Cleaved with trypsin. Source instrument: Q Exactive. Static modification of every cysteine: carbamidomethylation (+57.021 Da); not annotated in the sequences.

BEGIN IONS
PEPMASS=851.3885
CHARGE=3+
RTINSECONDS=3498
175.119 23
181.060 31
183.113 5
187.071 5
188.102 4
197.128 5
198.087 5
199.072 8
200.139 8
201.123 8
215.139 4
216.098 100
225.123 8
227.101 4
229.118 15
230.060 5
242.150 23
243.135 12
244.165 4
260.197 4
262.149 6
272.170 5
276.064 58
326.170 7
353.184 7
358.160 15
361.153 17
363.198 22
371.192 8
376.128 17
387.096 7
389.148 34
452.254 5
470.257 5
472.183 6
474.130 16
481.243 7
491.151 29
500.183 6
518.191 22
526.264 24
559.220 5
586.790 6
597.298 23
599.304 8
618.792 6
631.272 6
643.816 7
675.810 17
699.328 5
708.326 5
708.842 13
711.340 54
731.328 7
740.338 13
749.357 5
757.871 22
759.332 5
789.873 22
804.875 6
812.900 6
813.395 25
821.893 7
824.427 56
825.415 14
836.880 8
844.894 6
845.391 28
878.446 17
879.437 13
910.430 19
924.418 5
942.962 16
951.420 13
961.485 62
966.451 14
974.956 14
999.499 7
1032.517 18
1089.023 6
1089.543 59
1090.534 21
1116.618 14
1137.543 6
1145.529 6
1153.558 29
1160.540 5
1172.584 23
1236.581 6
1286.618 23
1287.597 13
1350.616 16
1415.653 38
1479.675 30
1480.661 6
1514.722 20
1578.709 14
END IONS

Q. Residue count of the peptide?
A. It contains 22 residues.

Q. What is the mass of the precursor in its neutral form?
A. Evaluating 3 × (m/z − 1.00728) gives 2551.144 Da.

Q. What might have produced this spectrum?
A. SQCDIELQVENM(ox)GAHLNAYTSR 0.99

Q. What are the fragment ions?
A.
175.119  y1
262.149  y2
363.198  y3
526.264  y4
597.298  y5
711.340  y6
824.427  y7
961.485  y8
481.243  y8++
1032.517  y9
1089.543  y10
1236.581  y11
618.792  y11++
1350.616  y12
675.810  y12++
1479.675  y13
740.338  y13++
1578.709  y14
789.873  y14++
910.430  y16++
974.956  y17++
1089.023  y19++
216.098  b2
376.128  b3
491.151  b4
1172.584  y11-CH4SO
586.790  y11-CH4SO++
1286.618  y12-CH4SO
643.816  y12-CH4SO++
731.328  y13-H2O++
757.871  y14-CH4SO++
844.894  y15-H2O++
878.446  y16-CH4SO++
942.962  y17-CH4SO++
966.451  y17-NH3++
1160.540  y20-NH3++
198.087  b2-H2O
199.072  b2-NH3
474.130  b4-NH3
188.102  a2
845.391  precursor-H2O+++
201.123  internal DI-CO
215.139  internal IE-CO
225.123  internal IE-H2O
229.118  internal DI
242.150  internal LQ
243.135  internal IE
276.064  internal CD
353.184  internal ELQ-H2O
358.160  internal DIE
371.192  internal ELQ
389.148  internal CDI
470.257  internal ELQV
518.191  internal CDIE

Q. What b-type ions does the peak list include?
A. b2, b3 and b4.

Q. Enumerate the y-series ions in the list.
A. y1, y2, y3, y4, y5, y6, y7, y8, y9, y10, y11, y12, y13, y14, y16, y17 and y19.

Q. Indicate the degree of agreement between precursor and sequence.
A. Theoretical m/z = 851.3883, thus error = +0.2 ppm.

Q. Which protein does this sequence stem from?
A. Mitochondrial-processing peptidase subunit beta (DPMN_120797, A0A9D4JT09), residues 106 to 127.